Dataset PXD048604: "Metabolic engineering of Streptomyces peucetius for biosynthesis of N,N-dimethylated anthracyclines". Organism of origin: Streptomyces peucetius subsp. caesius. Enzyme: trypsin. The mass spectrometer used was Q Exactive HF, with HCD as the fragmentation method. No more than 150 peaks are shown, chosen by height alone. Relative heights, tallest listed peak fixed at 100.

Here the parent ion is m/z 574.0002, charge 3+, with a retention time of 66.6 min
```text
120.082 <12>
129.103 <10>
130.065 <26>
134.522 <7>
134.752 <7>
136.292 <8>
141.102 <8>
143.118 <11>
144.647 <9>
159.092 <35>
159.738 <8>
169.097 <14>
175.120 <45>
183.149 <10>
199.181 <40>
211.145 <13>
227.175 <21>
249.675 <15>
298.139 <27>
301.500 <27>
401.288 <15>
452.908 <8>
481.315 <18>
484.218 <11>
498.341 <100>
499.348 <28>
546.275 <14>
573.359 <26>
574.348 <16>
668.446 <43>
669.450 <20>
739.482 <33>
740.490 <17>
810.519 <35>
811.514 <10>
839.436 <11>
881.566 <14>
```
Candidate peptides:
1. LLEPAEWAAAGIPLLR, near certain, 99%
Modified residues: none
Precursor mass error: +4.0 ppm
Bond coverage: 8 of 15
From protein: Uncharacterized protein (OGH68_27765, A0ABY6IG43)
Taxon: Streptomyces peucetius
Precursor neutral mass: 1718.979 Da
Order not fixed by the main ion series: E3-W7, G11-I12
Peak assignments: int(PA-28) 141.102, immonium W 159.092, int(PA) 169.097, y1 175.120, int(IP-28) 183.149, a2 199.181, int(IP) 211.145, b2 227.175, y4^2+ 249.675, int(EPA) 298.139, y3 401.288, y4-17 481.315, int(PAEW) 484.218, y4 498.341, y4 iso1 499.348, y6 668.446, y6 iso1 669.450, y7 739.482, y7 iso1 740.490, y8 810.519, b7 839.436, y9 881.566